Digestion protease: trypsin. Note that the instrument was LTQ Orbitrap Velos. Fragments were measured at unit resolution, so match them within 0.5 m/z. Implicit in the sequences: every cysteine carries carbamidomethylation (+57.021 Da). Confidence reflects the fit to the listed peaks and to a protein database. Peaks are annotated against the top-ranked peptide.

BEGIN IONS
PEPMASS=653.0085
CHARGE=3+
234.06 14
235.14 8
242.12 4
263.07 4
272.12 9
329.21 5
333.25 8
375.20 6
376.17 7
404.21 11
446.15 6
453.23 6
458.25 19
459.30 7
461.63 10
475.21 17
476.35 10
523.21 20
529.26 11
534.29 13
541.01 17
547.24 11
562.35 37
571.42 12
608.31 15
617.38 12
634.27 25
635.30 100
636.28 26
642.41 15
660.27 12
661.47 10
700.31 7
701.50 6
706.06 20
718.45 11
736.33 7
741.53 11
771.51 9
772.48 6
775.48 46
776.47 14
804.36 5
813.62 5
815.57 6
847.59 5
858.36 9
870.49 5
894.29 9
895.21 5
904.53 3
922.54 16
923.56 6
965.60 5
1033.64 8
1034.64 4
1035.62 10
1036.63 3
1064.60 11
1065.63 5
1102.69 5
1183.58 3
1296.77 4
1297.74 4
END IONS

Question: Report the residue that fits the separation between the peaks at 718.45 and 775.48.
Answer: Taking the difference yields 57.03, in agreement with glycine (G), residue mass 57.02.

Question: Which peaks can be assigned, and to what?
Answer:
ion	m/z
y2 +SK	234.06
y3 +V	333.25
y4 +A	404.21
y5 +A	475.21
y6 +S	562.35
y8 +GV	718.45
y9 +G	775.48
y13	1297.74
y14(2+) +I	706.06
y15(2+) +A	741.53
y17(2+) +SF	858.36
y18(2+) +A	894.29
b3 +GLA	242.12
b4 +S	329.21
b6 +FA	547.24
b7 +I	660.27
b13	1296.77
b6-18	529.26
b7-18	642.41
b5-18 or y5-17	458.25
y10 or b9	922.54
y11 or b10	1035.62
y9 M+1	776.47

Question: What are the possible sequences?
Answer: GLASFAIDFLM[Oxidation]GGVSAAVSK (99%)

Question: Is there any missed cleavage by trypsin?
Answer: None.

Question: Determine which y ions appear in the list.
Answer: y2, y3, y4, y5, y6, y8, y9, y13, y14, y15, y17 and y18.